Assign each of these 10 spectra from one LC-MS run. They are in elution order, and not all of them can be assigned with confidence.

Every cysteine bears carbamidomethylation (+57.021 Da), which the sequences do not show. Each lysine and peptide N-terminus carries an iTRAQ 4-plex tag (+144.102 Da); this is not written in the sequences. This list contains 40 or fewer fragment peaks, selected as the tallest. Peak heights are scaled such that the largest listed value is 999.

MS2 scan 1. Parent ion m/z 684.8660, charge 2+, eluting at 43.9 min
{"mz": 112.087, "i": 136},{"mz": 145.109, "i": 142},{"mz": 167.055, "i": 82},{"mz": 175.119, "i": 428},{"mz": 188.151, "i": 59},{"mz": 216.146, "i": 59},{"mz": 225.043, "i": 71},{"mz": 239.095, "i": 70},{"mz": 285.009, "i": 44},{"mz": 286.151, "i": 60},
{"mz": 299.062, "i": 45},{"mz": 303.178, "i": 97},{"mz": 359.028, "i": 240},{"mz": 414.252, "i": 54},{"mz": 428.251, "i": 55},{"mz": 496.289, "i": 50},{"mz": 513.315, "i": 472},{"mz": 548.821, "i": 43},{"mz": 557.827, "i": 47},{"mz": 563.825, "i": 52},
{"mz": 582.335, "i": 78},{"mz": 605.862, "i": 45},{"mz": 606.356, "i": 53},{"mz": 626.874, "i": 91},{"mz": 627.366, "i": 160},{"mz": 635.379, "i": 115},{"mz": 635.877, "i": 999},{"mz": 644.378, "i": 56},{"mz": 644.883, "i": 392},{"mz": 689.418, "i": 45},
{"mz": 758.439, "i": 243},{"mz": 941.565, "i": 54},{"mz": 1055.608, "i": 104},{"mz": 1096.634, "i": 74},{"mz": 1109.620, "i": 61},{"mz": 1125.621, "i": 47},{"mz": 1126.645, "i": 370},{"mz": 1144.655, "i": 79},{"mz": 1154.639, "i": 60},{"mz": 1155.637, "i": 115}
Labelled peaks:
112.087 → Imm-R-NH3
145.109 → tag ion
175.119 → y1
188.151 → a1
216.146 → b1
286.151 → y2-NH3
303.178 → y2
428.251 → b6-H3PO4++
496.289 → y4-NH3
513.315 → y4
548.821 → b8-H3PO4++
582.335 → y5-H3PO4
635.877 → precursor-H3PO4++
689.418 → b4
758.439 → b5-H3PO4
941.565 → y7-H3PO4
1055.608 → y8-H3PO4
1096.634 → b8-H3PO4
Peptide candidates:
- ANSKS(ph)PLQR - 0.99
Error: +0.6 ppm
Order not fixed by the main ion series: N2-K4, P6-L7

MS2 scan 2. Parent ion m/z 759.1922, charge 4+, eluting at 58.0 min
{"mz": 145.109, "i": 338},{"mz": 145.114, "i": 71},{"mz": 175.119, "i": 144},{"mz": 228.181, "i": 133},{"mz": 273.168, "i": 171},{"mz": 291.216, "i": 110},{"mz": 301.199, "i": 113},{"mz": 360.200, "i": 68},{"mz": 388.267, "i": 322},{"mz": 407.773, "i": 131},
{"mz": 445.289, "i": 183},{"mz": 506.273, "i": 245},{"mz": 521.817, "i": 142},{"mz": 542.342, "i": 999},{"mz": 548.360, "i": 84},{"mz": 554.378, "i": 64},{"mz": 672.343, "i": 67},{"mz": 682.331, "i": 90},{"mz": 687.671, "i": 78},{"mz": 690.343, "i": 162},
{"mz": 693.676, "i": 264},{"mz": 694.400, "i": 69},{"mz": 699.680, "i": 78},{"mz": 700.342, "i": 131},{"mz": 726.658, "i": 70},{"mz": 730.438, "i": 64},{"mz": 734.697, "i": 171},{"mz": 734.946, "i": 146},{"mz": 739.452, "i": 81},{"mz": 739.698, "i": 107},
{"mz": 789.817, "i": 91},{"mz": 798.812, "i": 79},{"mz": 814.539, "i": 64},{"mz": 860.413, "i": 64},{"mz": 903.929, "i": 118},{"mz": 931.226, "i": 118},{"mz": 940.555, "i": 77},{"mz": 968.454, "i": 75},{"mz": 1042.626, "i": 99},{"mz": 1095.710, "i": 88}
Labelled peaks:
145.109 → tag ion
291.216 → y1
388.267 → y2
407.773 → y5++
445.289 → y3
521.817 → b7-H3PO4++
542.342 → y4
548.360 → y8++
554.378 → internal PALK
734.697 → precursor-H3PO4++++
734.946 → precursor-H3PO4++++ M+1
814.539 → y5
1042.626 → b7-H3PO4
1095.710 → y8
Peptide candidates:
- VAEKRTS(ph)PSKPSSAPALKPGPK - 0.80
- VAEKRT(ph)SPSKPSSAPALKPGPK - 0.05
Positional isomers that this scan does not fully resolve.

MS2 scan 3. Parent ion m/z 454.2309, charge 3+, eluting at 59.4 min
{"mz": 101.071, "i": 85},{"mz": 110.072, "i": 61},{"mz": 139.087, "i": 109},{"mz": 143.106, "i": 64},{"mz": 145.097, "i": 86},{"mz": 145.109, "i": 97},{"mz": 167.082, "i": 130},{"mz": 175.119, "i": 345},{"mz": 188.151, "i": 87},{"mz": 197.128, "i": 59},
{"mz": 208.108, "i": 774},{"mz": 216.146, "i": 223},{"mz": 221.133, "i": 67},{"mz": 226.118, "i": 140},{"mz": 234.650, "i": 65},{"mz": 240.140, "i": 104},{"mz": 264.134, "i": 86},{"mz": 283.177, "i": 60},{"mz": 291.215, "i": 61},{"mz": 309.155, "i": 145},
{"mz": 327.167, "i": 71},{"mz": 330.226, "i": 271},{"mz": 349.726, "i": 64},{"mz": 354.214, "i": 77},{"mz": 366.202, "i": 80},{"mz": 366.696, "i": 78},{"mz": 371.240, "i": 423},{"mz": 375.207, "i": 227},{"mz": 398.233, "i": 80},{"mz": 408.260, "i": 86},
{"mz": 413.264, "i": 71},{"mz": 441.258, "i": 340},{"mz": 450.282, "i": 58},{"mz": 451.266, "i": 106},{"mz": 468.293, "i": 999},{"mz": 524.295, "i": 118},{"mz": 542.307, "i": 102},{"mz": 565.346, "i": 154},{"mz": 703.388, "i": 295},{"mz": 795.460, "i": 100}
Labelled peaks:
101.071 → Imm-Q
145.109 → tag ion
175.119 → y1
188.151 → a1
197.128 → internal PV
216.146 → b1
226.118 → internal PQ
234.650 → y4++
283.177 → y5++
309.155 → internal PQT-H2O
327.167 → internal PQT
354.214 → y3-NH3
371.240 → y3
413.264 → a3
441.258 → b3
450.282 → y4-H2O
451.266 → y4-NH3
468.293 → y4
524.295 → b4-H2O
542.307 → b4
565.346 → y5
Peptide candidates:
- APQTSS(ph)PPPVR - 0.90
- APQTS(ph)SPPPVR - 0.10
Positional isomers that this scan does not fully resolve.
Error: +2.9 ppm
Order not fixed by the main ion series: P2-Q3, S5-S6, P9-V10

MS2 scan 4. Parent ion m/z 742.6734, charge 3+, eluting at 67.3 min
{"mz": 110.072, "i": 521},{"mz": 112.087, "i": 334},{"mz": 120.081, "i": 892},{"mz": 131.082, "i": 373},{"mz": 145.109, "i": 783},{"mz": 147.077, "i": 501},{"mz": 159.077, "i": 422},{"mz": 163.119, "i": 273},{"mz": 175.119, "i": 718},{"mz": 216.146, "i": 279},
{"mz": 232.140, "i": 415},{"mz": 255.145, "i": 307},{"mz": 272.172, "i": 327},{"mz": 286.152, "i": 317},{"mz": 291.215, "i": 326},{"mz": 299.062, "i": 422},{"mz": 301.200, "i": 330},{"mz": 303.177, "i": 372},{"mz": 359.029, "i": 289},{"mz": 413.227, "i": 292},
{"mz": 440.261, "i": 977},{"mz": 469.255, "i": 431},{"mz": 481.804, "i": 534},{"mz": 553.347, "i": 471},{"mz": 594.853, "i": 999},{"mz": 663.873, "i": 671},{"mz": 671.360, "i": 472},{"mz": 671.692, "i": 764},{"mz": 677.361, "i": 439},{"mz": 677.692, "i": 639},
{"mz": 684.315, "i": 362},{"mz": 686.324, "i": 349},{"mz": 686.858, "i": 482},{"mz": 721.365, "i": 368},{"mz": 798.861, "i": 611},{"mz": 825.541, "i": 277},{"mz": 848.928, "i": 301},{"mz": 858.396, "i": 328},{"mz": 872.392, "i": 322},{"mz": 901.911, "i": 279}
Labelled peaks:
110.072 → Imm-H
112.087 → Imm-R-NH3
145.109 → tag ion
175.119 → y1
216.146 → b1
255.145 → y2-NH3
272.172 → y2
413.227 → b3-H3PO4
440.261 → y4
481.804 → y7++
553.347 → y5
594.853 → y9++
686.324 → b6-H3PO4
825.541 → y6
Peptide candidates:
- AQS(ph)GTDSS(ph)PEHKIPAPR - 0.40
- AQS(ph)GTDS(ph)SPEHKIPAPR - 0.30
- AQSGT(ph)DSS(ph)PEHKIPAPR - 0.10
Positional isomers that this scan does not fully resolve.

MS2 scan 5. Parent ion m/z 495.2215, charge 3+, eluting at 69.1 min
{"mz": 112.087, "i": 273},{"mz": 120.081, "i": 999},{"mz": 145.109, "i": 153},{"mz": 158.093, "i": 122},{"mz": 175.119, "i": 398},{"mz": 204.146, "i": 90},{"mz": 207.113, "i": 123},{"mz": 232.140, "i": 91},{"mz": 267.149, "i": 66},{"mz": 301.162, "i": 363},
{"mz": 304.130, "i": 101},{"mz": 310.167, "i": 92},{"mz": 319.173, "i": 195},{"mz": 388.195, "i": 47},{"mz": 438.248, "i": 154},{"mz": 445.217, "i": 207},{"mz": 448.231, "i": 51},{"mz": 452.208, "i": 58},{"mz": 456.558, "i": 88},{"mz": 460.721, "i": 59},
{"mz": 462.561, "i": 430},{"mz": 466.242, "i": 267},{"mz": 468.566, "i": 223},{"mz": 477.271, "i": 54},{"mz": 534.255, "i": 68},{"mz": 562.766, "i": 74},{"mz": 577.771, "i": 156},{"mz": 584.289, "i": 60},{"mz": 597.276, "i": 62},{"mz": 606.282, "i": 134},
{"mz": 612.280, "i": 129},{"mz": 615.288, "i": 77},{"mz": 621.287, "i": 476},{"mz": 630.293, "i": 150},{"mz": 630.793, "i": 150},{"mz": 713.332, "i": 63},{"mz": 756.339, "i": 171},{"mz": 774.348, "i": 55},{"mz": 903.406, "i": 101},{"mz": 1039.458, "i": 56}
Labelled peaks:
112.087 → Imm-R-NH3
120.081 → Imm-F
145.109 → tag ion
158.093 → y1-NH3
175.119 → y1
204.146 → a1
232.140 → b1
301.162 → b2-H2O
319.173 → b2
388.195 → y4-H3PO4
438.248 → a3
445.217 → y5-H3PO4
448.231 → b3-H2O
460.721 → y9-H3PO4++
462.561 → precursor-H3PO4+++
466.242 → b3
534.255 → b9-H2O++
562.766 → b10-H2O++
577.771 → y11-H3PO4++
606.282 → b11-H3PO4++
Peptide candidates:
- SSFFGDRGSGS(ph)R - 0.50
- SSFFGDRGS(ph)GSR - 0.45
Positional isomers that this scan does not fully resolve.

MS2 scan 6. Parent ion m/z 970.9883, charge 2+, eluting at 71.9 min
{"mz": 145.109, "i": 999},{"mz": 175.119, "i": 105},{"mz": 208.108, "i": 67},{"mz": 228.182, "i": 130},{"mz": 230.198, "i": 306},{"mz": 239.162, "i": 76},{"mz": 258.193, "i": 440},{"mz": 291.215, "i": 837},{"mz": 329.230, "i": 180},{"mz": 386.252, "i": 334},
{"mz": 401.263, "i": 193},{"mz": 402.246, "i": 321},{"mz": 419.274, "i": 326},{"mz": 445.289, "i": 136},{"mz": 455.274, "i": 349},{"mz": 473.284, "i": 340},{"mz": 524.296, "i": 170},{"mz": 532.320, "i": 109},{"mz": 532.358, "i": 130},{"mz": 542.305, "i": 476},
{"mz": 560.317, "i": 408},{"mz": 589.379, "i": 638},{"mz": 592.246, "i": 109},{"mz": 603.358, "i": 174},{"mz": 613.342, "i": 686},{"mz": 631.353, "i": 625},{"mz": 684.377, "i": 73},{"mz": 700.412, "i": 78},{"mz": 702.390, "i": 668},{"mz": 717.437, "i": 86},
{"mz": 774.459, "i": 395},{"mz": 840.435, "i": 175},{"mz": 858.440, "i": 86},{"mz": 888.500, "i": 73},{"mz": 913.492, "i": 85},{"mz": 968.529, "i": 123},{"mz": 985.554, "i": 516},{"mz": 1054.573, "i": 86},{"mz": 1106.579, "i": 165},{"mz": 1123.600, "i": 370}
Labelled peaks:
145.109 → tag ion
230.198 → a1
258.193 → b1
291.215 → y1
329.230 → b2
386.252 → b3
401.263 → y2-H2O
402.246 → y2-NH3
419.274 → y2
445.289 → a4
455.274 → b4-H2O
473.284 → b4
532.320 → a5
532.358 → y3
542.305 → b5-H2O
560.317 → b5
589.379 → y4
603.358 → a6
613.342 → b6-H2O
631.353 → b6
684.377 → b7-H2O
700.412 → y5-NH3
702.390 → b7
717.437 → y5
774.459 → y6
858.440 → b9-H3PO4
888.500 → y7
968.529 → y8-NH3
985.554 → y8
1054.573 → y9-H3PO4
Peptide candidates:
- LAGSSAASS(ph)PNGQGLQK - 0.90
- LAGSSAAS(ph)SPNGQGLQK - 0.10
Positional isomers that this scan does not fully resolve.
Error: +0.6 ppm
Order not fixed by the main ion series: S8-S9

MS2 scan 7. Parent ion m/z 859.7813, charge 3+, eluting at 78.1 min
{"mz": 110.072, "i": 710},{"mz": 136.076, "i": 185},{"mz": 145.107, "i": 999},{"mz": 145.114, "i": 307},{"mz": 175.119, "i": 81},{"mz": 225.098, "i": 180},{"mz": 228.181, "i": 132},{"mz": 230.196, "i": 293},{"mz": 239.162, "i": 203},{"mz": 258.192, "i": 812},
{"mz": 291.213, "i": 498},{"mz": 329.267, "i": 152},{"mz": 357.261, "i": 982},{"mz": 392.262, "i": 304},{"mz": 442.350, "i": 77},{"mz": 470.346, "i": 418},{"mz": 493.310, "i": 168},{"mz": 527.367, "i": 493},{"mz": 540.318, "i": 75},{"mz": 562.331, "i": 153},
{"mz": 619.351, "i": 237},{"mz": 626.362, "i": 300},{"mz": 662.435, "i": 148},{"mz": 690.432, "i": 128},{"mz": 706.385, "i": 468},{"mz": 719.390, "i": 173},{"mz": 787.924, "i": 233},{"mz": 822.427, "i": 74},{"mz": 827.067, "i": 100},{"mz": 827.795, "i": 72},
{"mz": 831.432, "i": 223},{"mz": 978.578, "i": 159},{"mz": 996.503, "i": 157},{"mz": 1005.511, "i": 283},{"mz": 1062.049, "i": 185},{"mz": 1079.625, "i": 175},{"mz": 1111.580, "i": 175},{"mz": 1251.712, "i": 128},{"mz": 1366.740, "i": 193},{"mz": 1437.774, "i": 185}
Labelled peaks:
110.072 → Imm-H
136.076 → Imm-Y
225.098 → internal SH
230.196 → a1
258.192 → b1
291.213 → y1
329.267 → a2
357.261 → b2
392.262 → y2
442.350 → a3
470.346 → b3
493.310 → y3
527.367 → b4
540.318 → y8-H3PO4++
562.331 → y4-H3PO4
619.351 → y5-H3PO4
626.362 → y10-H3PO4++
662.435 → a5
690.432 → b5
706.385 → y6-H3PO4
719.390 → y12-H3PO4++
787.924 → y13-H3PO4++
831.432 → y14-H3PO4++
978.578 → y7-H3PO4
1005.511 → y17-H3PO4++
1062.049 → y18-H3PO4++
1079.625 → y8-H3PO4
1111.580 → y19-H3PO4++
1251.712 → y10-H3PO4
1366.740 → y11-H3PO4
1437.774 → y12-H3PO4
Peptide candidates:
- IVIGYQSHADTATKSGS(ph)TTK - 0.95
Error: +0.3 ppm
Order not fixed by the main ion series: Q6-S17

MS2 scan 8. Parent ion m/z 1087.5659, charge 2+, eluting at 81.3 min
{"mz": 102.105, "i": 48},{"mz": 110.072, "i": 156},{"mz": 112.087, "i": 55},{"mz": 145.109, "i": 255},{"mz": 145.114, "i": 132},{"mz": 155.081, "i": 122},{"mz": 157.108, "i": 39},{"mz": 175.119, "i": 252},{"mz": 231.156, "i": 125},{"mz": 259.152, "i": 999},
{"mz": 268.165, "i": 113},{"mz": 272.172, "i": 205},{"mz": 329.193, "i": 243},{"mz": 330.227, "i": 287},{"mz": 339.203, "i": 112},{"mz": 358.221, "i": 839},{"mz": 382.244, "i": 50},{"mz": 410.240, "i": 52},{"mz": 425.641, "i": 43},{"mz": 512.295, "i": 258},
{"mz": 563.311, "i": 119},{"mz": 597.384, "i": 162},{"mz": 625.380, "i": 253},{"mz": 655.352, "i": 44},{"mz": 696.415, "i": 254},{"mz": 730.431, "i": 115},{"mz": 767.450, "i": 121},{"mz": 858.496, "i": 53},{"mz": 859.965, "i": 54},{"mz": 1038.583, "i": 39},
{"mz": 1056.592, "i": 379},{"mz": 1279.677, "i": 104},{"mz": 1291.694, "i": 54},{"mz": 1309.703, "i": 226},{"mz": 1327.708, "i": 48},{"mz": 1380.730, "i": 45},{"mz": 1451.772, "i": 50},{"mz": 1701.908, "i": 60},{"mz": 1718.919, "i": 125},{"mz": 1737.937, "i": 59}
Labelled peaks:
112.087 → Imm-R-NH3
145.109 → tag ion
155.081 → internal PG
157.108 → y1-H2O
175.119 → y1
231.156 → a1
259.152 → b1
268.165 → internal PGL
272.172 → y2
329.193 → y3
330.227 → a2
339.203 → internal PGLA
358.221 → b2
410.240 → internal PGLAA
512.295 → b4
563.311 → y9-H3PO4++
597.384 → a5
625.380 → b5
655.352 → y11-H3PO4++
696.415 → b6
730.431 → y5
767.450 → b7
858.496 → y6
859.965 → y16-H3PO4++
1038.583 → precursor-H3PO4++
1056.592 → y8
1309.703 → y11-H3PO4
1380.730 → y12-H3PO4
1451.772 → y13-H3PO4
1718.919 → y16-H3PO4
Peptide candidates:
- NVPGLAAPSS(ph)PTQKEGPR - 0.98
Error: +1.7 ppm
Order not fixed by the main ion series: P3-G4, P8-S10, P11-T12, K14-E15

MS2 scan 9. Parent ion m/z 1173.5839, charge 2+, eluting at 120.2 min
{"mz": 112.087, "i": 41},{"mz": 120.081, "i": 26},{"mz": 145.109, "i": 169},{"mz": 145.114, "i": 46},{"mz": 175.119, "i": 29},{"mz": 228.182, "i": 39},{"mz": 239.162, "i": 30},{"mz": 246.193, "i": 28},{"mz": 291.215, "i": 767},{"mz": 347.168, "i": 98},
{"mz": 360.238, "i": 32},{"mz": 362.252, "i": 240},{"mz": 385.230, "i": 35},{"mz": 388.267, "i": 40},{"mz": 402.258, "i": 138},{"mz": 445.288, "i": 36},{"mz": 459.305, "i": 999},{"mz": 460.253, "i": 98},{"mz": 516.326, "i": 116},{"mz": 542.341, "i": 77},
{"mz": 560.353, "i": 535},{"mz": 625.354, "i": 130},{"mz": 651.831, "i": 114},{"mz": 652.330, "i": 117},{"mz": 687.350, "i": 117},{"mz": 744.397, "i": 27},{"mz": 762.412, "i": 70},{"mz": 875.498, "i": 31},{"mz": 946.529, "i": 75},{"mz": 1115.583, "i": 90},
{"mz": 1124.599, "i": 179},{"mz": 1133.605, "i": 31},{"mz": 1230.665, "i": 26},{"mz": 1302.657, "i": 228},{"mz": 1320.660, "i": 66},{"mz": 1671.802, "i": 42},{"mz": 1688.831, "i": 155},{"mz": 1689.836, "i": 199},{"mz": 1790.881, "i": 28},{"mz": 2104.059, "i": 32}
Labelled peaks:
112.087 → Imm-R-NH3
120.081 → Imm-F
145.109 → tag ion
291.215 → y1
362.252 → y2
385.230 → b2-NH3
402.258 → b2
459.305 → y3
542.341 → y4-H2O
560.353 → y4
625.354 → b5-H3PO4
651.831 → b11-H3PO4++
652.330 → b11-H3PO4++ M+1
687.350 → b12-H3PO4++
744.397 → y6-H2O
762.412 → y6
875.498 → y7
946.529 → y8
1124.599 → precursor-H3PO4++
1302.657 → b11-H3PO4
1671.802 → b14
1688.831 → b15-H3PO4
1689.836 → b15-H3PO4 M+1
Peptide candidates:
- TRPGS(ph)FQSLSDALSDTPAK - 0.55
- TRPGSFQS(ph)LSDALSDTPAK - 0.25
- TRPGSFQSLS(ph)DALSDTPAK - 0.20
Positional isomers that this scan does not fully resolve.

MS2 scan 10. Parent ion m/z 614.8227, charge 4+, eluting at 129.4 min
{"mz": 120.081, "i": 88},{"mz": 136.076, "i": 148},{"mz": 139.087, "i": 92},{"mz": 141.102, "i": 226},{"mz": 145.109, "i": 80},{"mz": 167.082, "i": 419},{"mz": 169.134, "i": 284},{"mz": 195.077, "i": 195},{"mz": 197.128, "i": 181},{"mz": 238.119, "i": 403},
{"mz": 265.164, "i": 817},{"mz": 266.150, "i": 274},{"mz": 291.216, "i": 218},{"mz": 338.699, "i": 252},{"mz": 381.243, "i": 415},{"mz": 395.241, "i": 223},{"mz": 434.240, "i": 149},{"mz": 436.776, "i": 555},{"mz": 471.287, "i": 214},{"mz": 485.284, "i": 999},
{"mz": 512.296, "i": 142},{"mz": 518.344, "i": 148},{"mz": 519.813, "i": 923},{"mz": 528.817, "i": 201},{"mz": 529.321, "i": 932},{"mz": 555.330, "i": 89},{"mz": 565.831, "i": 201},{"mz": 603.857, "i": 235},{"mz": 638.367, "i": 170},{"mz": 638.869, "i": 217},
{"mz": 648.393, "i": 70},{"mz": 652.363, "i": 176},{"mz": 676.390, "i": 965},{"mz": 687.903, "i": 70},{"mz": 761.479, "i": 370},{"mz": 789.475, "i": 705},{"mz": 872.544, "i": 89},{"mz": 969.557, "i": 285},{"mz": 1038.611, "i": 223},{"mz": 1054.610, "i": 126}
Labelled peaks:
120.081 → Imm-F
145.109 → tag ion
169.134 → internal PV-CO
197.128 → internal PV
265.164 → b3++
266.150 → internal PAP
291.216 → y1
338.699 → b4++
395.241 → b5++
436.776 → y7++
471.287 → y8-H3PO4++
512.296 → b3-NH3
518.344 → y4
519.813 → y9-H3PO4++
529.321 → b3
555.330 → y10-H3PO4++
603.857 → y11-H3PO4++
648.393 → a4
676.390 → b4
761.479 → a5
789.475 → b5
872.544 → y7
1038.611 → y9-H3PO4
1054.610 → b8-H3PO4
Peptide candidates:
- RIDFIPVS(ph)PAPS(ph)PTRGIGK - 0.99
Error: -0.7 ppm
Order not fixed by the main ion series: R1-D3, P6-S12, P13-R15, G16-G18

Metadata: The sample was sourced from Mus musculus. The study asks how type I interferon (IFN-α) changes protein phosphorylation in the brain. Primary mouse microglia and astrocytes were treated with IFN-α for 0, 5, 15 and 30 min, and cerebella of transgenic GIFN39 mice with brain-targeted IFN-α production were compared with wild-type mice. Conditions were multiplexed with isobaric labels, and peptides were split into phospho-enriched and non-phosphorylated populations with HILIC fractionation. Experimental condition: material: primary astrocytes; extract: singly phosphorylated peptides; fraction: 2. The protein sample was treated with trypsin for digestion. Instrument for these spectra: Q Exactive.